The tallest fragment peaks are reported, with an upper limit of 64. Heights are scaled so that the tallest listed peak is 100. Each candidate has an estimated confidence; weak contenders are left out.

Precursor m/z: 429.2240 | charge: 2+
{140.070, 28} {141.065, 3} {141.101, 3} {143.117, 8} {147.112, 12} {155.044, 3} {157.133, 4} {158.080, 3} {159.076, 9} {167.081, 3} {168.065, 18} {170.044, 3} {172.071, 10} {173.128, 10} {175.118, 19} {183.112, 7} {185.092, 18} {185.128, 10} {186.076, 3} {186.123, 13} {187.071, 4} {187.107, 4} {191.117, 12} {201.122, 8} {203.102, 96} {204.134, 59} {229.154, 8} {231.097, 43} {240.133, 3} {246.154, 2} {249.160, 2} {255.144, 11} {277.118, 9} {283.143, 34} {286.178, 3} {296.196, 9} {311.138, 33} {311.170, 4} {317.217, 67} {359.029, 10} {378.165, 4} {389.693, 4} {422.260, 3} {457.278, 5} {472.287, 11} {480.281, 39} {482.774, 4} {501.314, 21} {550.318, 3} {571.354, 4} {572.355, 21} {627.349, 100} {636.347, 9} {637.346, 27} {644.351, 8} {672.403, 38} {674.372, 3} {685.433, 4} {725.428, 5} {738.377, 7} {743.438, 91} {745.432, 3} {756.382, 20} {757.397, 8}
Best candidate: TEFYLGK, 0.99
Elemental formula: C41H60N8O12
Precursor mass error: +0.4 ppm
Cleavages seen: 6 of 6
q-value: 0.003
Organism: Homo sapiens
Precursor neutral mass: 856.433 Da
Peptide ends: one end was not made by the enzyme
Order not fixed by the main ion series: none
Explained peaks: y1 +K 147.112; y2 +G 204.134; y3 +L 317.217; y4 +Y 480.281; y5 +F 627.349; y6 +E 756.382; b2 +TE 231.097; b3 +F 378.165; y2-H2O 186.123; y2-NH3 187.107; y6-H2O 738.377; a2 203.102; int. EF 277.118; int. FY-CO 283.143; int. FY 311.138

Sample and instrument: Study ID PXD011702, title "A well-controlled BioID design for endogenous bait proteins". Sample organism: Homo sapiens. Sample conditions: strain: HCT116; material: cells; treatment: doxorubicin and biotin; dose: doxorubicin 1 µM; biotin 50 µM; time: 24 h; medium: McCoy's 5A with dialyzed FBS; extract: streptavidin enrichment of biotinylated proteins. Proteins were digested with trypsin. The instrument in this experiment was Q Exactive. Peaks come from MaxQuant's processed lists, in which most multiply charged fragments are given as 1+.